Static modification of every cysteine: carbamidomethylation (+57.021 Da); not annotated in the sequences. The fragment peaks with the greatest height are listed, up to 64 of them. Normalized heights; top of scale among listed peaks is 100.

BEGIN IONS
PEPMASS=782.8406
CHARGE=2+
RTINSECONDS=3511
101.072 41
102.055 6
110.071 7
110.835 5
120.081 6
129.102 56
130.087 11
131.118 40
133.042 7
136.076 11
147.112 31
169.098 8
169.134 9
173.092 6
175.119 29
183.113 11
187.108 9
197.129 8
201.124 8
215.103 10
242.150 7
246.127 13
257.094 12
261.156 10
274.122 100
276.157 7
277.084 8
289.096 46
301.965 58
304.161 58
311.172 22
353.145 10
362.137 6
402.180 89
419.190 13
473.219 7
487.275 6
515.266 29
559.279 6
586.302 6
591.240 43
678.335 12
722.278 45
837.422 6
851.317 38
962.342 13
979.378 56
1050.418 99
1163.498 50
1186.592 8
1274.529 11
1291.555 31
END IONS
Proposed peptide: LCQLAQEMGDDER
Conf.: confident, 99%
PTMs: only the fixed ones
Chemical formula: C61H101N19O25S2
Bond coverage: 10 of 12
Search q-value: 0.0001
Precursor neutral mass: 1563.667 Da
Matched peaks: imm Q at 101.072, imm E at 102.055, imm C(cam) at 133.042, y1+ at 175.119, internal QL at 242.150, a2+ at 246.127, b2+ at 274.122, internal CQ at 289.096, y2+ at 304.161, b3+ at 402.180, y3+ at 419.190, internal CQLA at 473.219, b4+ at 515.266, b5+ at 586.302, y5+ at 591.240, y6+ at 722.278, y7+ at 851.317, y8+ at 979.378, y9+ at 1050.418, y10+ at 1163.498, y11-NH3+ at 1274.529, y11+ at 1291.555

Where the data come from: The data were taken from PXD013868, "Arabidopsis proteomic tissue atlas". The sample was taken from Arabidopsis thaliana. Peptides were produced with trypsin as the protease. Instrument and fragmentation method: Q Exactive HF, HCD.